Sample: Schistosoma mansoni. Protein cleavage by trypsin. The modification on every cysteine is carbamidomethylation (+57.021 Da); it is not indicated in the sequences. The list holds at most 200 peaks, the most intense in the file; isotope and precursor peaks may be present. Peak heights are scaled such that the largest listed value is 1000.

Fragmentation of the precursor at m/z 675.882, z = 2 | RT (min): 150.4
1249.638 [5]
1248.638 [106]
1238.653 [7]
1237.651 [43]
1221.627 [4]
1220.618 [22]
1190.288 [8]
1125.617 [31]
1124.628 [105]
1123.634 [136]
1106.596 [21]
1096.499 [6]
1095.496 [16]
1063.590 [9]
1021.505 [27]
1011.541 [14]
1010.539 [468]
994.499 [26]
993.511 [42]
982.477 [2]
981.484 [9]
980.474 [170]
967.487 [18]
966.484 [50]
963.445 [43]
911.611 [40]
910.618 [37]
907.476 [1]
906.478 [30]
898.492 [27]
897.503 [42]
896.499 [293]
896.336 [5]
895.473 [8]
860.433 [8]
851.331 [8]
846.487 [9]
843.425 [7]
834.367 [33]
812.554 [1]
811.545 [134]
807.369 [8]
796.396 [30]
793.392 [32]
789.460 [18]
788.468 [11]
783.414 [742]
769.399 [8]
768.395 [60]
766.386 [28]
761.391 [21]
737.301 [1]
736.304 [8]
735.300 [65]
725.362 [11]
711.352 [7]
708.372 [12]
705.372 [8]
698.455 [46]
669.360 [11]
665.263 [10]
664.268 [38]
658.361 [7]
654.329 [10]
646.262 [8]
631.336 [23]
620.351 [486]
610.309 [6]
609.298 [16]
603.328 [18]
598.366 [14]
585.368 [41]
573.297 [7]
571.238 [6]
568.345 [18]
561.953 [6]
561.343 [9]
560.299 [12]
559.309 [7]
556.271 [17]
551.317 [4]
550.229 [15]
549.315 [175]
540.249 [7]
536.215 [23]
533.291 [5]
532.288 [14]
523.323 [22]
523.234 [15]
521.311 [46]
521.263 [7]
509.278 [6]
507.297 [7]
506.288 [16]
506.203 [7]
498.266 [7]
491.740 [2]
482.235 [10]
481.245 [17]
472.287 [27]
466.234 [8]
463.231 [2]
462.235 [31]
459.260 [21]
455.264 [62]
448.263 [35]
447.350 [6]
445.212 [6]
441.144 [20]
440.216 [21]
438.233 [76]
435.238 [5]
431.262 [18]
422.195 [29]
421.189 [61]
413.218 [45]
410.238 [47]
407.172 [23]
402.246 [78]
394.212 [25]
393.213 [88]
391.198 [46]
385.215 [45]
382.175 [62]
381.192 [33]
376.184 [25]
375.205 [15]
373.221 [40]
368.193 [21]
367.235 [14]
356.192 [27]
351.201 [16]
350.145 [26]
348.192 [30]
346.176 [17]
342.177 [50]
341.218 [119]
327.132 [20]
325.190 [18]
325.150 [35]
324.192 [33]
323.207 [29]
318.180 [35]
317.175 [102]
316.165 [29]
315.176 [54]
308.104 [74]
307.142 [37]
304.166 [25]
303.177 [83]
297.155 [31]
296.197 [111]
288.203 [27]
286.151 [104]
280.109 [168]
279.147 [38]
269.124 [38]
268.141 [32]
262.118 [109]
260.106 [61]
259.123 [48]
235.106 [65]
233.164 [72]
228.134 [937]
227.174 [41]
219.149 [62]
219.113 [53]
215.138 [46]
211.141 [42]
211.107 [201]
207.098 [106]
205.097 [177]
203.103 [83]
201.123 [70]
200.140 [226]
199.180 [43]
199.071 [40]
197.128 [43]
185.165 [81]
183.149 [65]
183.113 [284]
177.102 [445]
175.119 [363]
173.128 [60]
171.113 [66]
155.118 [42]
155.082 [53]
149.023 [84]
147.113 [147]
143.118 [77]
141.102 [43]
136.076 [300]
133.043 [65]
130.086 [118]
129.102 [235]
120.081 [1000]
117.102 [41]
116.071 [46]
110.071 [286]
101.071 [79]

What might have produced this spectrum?
LNLNLYAFVQR
Confidence: 0.99
Next best: -

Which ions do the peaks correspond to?
175.119 y1 +R; 303.177 y2 +Q; 402.246 y3 +V; 549.315 y4 +F; 620.351 y5 +A; 783.414 y6 +Y; 896.499 y7 +L; 1010.539 y8 +N; 1123.634 y9 +L; 228.134 b2 +LN; 341.218 b3 +L; 455.264 b4 +N; 568.345 b5 +L; 286.151 y2-NH3; 385.215 y3-NH3; 532.288 y4-NH3; 603.328 y5-NH3; 766.386 y6-NH3; 993.511 y8-NH3; 1106.596 y9-NH3; 211.107 b2-NH3; 323.207 b3-H2O; 324.192 b3-NH3; 438.233 b4-NH3; 551.317 b5-NH3; 200.140 a2; 219.113 internal-AF; 235.106 internal-YA; 318.180 internal-AFV; 342.177 internal-NLN; 348.192 internal-LYA; 375.205 internal-FVQ; 382.175 internal-YAF; 391.198 internal-NLY; 462.235 internal-NLYA; 481.245 internal-YAFV; 101.071 Imm-Q; 120.081 Imm-F; 136.076 Imm-Y; 533.291 y4-NH3 M+1; 897.503 y7 M+1; 1011.541 y8 M+1; 1124.628 y9 M+1

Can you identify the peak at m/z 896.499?
You are looking at y7 at m/z 896.499, which corresponds to the last 7 residues (LYAFVQR), charge 1+.

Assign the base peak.
The ion Imm-F gives the peak at m/z 120.081; it corresponds to the immonium ion of phenylalanine.

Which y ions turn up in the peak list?
y1, y2, y3, y4, y5, y6, y7, y8 and y9.